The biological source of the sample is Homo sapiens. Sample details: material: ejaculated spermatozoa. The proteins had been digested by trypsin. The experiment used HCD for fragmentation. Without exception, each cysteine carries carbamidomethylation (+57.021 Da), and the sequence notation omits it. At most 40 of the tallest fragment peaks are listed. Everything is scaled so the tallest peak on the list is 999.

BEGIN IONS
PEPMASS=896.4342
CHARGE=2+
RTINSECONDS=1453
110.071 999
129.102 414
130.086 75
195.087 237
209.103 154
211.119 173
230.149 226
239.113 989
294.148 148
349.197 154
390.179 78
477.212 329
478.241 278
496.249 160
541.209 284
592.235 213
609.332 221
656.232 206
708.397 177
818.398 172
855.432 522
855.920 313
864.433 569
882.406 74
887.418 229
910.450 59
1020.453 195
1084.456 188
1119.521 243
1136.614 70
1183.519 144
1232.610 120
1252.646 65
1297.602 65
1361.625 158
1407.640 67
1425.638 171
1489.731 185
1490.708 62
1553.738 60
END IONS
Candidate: HTKEIVSDLIDSCM[+15.9949]K (99%)
Mods: oxidation on M14 | Molecular formula: C74H126N20O27S2 | Calculated monoisotopic mass: 1790.8543 Da | Error: -0.2 ppm | Share of listed intensity explained: 81% | Protein: A-kinase anchor protein 4 (AKAP4, Q5JQC9) | Residues: 374-388 | Precursor neutral mass: 1790.854 Da
Ions assigned: 294.148 y2 | 541.209 y4 | 656.232 y5 | 882.406 y7 | 1084.456 y9 | 1183.519 y10 | 1425.638 y12 | 1553.738 y13 | 239.113 b2 | 496.249 b4 | 609.332 b5 | 708.397 b6 | 910.450 b8 | 1136.614 b10 | 129.102 y1-H2O | 130.086 y1-NH3 | 230.149 y2-CH4SO | 390.179 y3-CH4SO | 477.212 y4-CH4SO | 592.235 y5-CH4SO | 818.398 y7-CH4SO | 1020.453 y9-CH4SO | 1119.521 y10-CH4SO | 1232.610 y11-CH4SO | 1407.640 y12-H2O | 349.197 b3-H2O | 478.241 b4-H2O | 211.119 a2 | 864.433 prec-CH4SO 2+ | 887.418 prec-H2O 2+ | 110.071 imm H